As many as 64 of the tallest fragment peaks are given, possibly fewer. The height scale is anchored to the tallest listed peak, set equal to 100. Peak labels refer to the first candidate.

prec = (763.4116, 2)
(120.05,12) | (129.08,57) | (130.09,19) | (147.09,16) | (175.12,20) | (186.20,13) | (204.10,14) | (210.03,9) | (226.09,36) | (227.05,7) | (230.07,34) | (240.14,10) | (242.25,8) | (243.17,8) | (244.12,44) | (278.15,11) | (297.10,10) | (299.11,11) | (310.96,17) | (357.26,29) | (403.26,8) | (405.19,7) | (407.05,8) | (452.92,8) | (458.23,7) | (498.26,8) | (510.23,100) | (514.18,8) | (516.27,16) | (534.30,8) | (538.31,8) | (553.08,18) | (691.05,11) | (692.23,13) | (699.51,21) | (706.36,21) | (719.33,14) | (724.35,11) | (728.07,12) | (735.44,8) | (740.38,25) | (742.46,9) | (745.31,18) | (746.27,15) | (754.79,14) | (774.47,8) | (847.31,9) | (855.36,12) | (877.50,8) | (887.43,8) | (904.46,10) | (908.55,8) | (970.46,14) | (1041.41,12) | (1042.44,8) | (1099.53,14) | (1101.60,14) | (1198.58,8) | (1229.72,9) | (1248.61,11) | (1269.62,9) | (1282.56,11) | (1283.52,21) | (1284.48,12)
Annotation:
- 129.08: b2
- 147.09: y1
- 226.09: b3
- 278.15: y2
- 297.10: b4
- 407.05: b5-18
- 498.26: a6
- 699.51: y12^2+
- 728.07: y13^2+
- 735.44: b8-17
- 774.47: y6
- 887.43: y7
- 908.55: b9
- 1101.60: y9
- 1229.72: y10
- 1248.61: b12
Suggested sequence: AGPAQTLIRPQDMK (confidence 99%)
Mods: none | Formula: C65H112N20O20S | Protein match: Pro-adrenomedullin (ADM, P35318) | Residues: 61-74 | Protein's organism: Homo sapiens | Neutral mass: 1524.809 Da

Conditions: Source species: Homo sapiens. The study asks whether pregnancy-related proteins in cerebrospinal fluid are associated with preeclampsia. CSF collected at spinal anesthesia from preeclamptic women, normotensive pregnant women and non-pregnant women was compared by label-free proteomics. CSF (1 mL) taken before anesthetic administration, centrifuged within one hour, stored at -80 °C; label-free LC-MS/MS on an Orbitrap Fusion Lumos. Experimental condition: material: cerebrospinal fluid; clinical group: preeclampsia. Proteins were digested with trypsin. Run on Orbitrap Fusion Lumos. Fragment m/z values are accurate only to about 0.5.